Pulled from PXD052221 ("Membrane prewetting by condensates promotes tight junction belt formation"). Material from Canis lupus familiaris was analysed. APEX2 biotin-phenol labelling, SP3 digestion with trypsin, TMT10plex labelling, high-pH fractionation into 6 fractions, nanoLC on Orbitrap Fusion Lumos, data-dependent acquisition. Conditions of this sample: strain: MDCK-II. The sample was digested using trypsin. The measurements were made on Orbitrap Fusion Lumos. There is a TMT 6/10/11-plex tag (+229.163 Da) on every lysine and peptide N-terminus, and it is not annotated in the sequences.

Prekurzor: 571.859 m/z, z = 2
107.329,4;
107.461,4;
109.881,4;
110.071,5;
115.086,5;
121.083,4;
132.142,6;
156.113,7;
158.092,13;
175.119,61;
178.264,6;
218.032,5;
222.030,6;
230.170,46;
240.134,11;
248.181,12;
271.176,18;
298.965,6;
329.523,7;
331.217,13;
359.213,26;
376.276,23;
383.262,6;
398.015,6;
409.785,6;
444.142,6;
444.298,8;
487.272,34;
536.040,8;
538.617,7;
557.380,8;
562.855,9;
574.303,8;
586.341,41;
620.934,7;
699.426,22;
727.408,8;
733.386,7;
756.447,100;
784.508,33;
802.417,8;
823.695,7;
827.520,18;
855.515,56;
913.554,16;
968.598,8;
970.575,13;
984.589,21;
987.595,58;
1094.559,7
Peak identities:
y1 +R	175.119
y4 +GVL	444.298
y5 +L	557.380
y7 +QV	784.508
b1 +E	359.213
b2 +Q	487.272
b3 +V	586.341
b4 +L	699.426
b5 +G	756.447
b6 +V	855.515
b7 +L	968.598
y1-NH3	158.092
y2-NH3	271.176
a1	331.217
a6	827.520
precursor-H2O^2	562.855
intact tag	230.170
Leading candidate: EQVLGVLR
Match probability: 99%
PTMs: only the fixed ones; Molecular formula: C48[13C]4H92N13[15N]O14; Monoisotopic mass: 1141.7022 Da; Matched intensity: 62%